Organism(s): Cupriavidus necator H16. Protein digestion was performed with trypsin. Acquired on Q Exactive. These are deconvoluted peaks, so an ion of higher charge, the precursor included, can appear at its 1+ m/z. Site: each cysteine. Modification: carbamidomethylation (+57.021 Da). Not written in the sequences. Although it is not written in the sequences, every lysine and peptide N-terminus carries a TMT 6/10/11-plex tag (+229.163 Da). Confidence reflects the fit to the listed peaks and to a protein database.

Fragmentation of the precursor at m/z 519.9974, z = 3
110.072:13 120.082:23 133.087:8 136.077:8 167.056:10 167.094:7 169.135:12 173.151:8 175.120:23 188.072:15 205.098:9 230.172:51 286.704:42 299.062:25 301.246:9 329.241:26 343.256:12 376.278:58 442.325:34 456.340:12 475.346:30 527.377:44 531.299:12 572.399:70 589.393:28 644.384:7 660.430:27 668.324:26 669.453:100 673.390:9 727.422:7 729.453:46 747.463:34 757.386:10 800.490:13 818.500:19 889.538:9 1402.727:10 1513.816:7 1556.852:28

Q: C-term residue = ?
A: K, that is, lysine.

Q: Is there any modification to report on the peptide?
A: No modification to report.

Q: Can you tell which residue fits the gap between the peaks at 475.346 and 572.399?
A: The two peaks differ by 97.053; this matches proline (P), residue mass 97.053.

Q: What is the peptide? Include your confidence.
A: VIFASAAPPVK
Confidence in the match: 99%

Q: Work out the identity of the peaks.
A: {"376.278": "y1", "475.346": "y2", "572.399": "y3", "286.704": "y3(2+)", "669.453": "y4", "329.241": "b1", "442.325": "b2", "589.393": "b3", "660.430": "b4", "747.463": "b5", "818.500": "b6", "889.538": "b7", "729.453": "b5-18", "800.490": "b6-18", "301.246": "a1", "120.082": "imm(F)", "230.172": "whole tag"}